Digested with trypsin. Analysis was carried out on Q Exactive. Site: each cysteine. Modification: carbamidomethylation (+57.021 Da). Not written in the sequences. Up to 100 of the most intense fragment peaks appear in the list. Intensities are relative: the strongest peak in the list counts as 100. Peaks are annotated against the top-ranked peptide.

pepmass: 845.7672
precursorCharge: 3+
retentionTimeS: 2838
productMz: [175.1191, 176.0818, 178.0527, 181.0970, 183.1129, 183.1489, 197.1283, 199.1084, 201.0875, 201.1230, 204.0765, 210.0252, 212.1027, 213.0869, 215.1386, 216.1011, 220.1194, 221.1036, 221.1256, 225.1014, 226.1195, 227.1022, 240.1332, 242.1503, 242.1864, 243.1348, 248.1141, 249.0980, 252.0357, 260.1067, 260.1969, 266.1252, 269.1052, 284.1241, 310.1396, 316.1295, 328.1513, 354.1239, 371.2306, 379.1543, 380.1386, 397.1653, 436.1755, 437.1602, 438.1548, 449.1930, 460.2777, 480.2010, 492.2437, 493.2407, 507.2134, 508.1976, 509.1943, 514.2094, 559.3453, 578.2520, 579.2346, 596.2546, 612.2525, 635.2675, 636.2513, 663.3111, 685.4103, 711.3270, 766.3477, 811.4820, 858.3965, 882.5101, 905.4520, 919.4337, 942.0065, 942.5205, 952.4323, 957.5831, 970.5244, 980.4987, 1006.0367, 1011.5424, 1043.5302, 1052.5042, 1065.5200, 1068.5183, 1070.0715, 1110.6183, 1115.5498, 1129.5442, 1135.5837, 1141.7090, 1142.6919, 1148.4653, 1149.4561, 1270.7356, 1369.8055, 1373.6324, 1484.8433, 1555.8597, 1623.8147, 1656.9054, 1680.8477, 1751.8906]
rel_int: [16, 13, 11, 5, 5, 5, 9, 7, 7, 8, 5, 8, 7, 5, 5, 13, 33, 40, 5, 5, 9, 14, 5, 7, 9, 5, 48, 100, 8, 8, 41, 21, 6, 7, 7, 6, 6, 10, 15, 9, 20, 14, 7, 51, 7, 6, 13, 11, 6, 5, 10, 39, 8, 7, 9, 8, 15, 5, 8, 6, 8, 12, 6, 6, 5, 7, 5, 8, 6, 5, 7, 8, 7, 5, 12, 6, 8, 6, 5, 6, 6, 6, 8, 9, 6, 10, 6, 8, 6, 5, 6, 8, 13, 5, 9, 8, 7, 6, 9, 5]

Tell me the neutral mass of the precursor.
Take the m/z, subtract 1.00728, multiply what remains by 3, and you get 2534.280 Da.

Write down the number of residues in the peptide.
Residues: 24.

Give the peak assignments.
- y(2) +LK, 260.1969
- y(4) +AE, 460.2777
- y(5) +V, 559.3453
- y(8) +RLE, 957.5831
- y(10) +AL, 1141.7090
- y(11) +E, 1270.7356
- y(12) +V, 1369.8055
- y(12) 2+, 685.4103
- y(13) +D, 1484.8433
- y(14) +A, 1555.8597
- y(15) +T, 1656.9054
- y(17) 2+ +PE, 942.0065
- y(18) 2+ +G, 970.5244
- y(19) 2+ +A, 1006.0367
- y(21) 2+ +GA, 1070.0715
- y(22) 2+ +M, 1135.5837
- b(2) +QH, 266.1252
- b(3) +M, 397.1653
- b(6) +GAA, 596.2546
- y(2)-H2O, 242.1864
- y(3)-H2O, 371.2306
- b(2)-H2O, 248.1141
- b(2)-NH3, 249.0980
- b(3)-H2O, 379.1543
- b(3)-NH3, 380.1386
- b(4)-H2O, 436.1755
- b(4)-NH3, 437.1602
- b(5)-H2O, 507.2134
- b(5)-NH3, 508.1976
- b(6)-H2O, 578.2520
- b(6)-NH3, 579.2346
- b(7)-H2O, 635.2675
- b(7)-NH3, 636.2513
- b(12)-H2O, 1148.4653
- b(12)-NH3, 1149.4561
- b(21)-NH3 2+, 1065.5200
- b(22)-H2O 2+, 1129.5442
- internal PE-CO, 199.1084
- internal EA, 201.0875
- internal LE-CO, 215.1386
- internal AGP, 226.1195
- internal PE, 227.1022
- internal LE, 243.1348
- internal MGA, 260.1067
- internal HM, 269.1052
- internal GPE, 284.1241
- internal PET-H2O, 310.1396
- internal PET, 328.1513

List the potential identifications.
QHMGAAGPETADVEALRLEVAELK
Estimated probability: 0.99

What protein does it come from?
c-Myc-binding protein (mycbp.L, A0A974HXW9), residues 50 to 73 (not unique: other genes encoding it, 1).

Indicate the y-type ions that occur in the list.
y2, y4, y5, y8, y10, y11, y12, y13, y14, y15, y17, y18, y19, y21 and y22.

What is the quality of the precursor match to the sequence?
Calculation gives m/z 845.7672, hence an error of 0.0 ppm.

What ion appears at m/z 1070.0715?
For m/z 1070.0715, the assignment is y(21) 2+: the last 21 residues (GAAGPETADVEALRLEVAELK), charge 2+.